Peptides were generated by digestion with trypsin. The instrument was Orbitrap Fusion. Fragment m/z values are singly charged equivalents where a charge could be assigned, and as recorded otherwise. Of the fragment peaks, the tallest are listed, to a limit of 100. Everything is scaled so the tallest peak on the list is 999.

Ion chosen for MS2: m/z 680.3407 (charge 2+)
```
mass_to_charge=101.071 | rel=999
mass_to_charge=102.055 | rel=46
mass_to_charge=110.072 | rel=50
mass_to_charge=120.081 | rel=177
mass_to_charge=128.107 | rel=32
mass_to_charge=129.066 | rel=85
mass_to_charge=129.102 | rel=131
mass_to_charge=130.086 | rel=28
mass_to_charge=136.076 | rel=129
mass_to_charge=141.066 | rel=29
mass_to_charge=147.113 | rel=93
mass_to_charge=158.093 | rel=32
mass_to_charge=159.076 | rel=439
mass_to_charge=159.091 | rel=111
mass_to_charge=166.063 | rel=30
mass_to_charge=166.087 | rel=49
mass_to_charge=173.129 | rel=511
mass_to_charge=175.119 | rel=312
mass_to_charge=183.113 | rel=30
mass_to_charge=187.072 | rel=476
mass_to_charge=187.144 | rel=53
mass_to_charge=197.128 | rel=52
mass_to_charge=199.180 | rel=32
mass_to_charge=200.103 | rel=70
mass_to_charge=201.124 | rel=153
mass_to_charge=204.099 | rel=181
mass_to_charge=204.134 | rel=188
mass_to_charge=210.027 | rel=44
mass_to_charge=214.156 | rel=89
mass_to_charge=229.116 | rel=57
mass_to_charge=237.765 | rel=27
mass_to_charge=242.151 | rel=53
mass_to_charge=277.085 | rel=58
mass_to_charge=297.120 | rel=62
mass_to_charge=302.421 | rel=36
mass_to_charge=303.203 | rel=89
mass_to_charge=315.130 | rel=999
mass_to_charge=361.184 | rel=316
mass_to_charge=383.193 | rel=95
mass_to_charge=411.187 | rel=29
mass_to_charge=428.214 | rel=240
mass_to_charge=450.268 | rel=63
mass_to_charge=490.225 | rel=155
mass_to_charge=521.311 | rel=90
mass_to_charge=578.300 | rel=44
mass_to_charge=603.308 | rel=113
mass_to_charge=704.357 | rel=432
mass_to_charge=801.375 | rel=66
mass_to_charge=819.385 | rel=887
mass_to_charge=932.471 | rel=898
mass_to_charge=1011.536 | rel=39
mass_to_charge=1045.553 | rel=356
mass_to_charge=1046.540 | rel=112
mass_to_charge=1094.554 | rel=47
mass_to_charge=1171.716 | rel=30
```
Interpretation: DAQLLDTLEGER - 99%
Modifications: none
Formula: C56H94N16O23
Theoretical neutral mass: 1358.6678 Da
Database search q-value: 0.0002
Precursor neutral mass: 1358.667 Da
Stretches of unproven order: D1-A2, G10-E11
Ions assigned:
  101.071 imm Q
  102.055 imm E
  158.093 y1-NH3+
  159.076 a2+
  175.119 y1+
  187.072 b2+
  200.103 int AQ
  201.124 int LD-CO
  214.156 int QL-CO
  229.116 int LD
  242.151 int QL
  297.120 b3-H2O+
  315.130 b3+
  361.184 y3+
  411.187 b4-NH3+
  428.214 b4+
  490.225 y4+
  578.300 y10-H2O++
  603.308 y5+
  704.357 y6+
  801.375 y7-H2O+
  819.385 y7+
  932.471 y8+
  1045.553 y9+